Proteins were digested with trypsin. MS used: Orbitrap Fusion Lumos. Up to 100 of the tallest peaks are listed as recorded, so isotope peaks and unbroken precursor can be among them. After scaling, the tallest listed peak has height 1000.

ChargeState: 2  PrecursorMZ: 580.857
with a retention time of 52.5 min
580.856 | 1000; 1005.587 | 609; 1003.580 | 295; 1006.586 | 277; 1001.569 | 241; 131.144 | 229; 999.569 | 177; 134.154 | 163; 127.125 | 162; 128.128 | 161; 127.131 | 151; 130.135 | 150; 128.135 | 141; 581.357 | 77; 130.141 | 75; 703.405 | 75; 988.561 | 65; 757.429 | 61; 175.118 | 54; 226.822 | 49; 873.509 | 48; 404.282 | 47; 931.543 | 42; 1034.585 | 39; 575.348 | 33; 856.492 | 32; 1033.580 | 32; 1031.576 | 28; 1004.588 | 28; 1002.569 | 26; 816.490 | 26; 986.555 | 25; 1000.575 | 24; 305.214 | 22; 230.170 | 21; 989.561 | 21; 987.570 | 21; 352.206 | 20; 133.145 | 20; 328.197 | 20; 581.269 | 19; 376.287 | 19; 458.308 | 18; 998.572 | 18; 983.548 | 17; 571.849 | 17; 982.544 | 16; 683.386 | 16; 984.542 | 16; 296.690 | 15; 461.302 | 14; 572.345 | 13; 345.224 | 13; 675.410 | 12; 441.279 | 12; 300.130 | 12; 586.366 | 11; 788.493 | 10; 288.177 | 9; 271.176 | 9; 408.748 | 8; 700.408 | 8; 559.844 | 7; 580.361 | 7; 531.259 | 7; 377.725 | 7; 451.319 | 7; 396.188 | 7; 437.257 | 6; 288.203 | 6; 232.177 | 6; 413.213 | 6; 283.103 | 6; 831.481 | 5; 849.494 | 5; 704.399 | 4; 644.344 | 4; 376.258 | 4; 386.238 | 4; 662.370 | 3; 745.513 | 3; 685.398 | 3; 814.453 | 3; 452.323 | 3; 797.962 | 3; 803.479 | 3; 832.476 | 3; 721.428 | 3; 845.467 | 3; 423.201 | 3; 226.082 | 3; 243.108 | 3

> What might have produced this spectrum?
[TMTpro]-VGNQLGLR, confident

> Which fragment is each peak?
- 580.86: parent^2+
- 131.14: tag reporter
- 134.15: tag reporter
- 127.13: tag reporter
- 128.13: tag reporter
- 127.13: tag reporter
- 130.14: tag reporter
- 128.14: tag reporter
- 581.36: parent^2+ 13C
- 130.14: tag reporter
- 703.41: b4
- 757.43: y7
- 175.12: y1
- 873.51: b6
- 404.28: b1
- 575.35: b3
- 816.49: b5
- 305.21: intact tag
- 133.15: tag reporter
- 328.20: y3-NH3
- 376.29: a1
- 458.31: y4
- 571.85: parent-H2O^2+
- 683.39: y6-NH3
- 461.30: b2
- 345.22: y3
- 675.41: a4
- 441.28: y4-NH3
- 300.13: internal-GNQ
- 586.37: y5
- 788.49: a5
- 271.18: y2-NH3
- 700.41: y6
- 288.20: y2
- 413.21: internal-GNQL
- 685.40: b4-H2O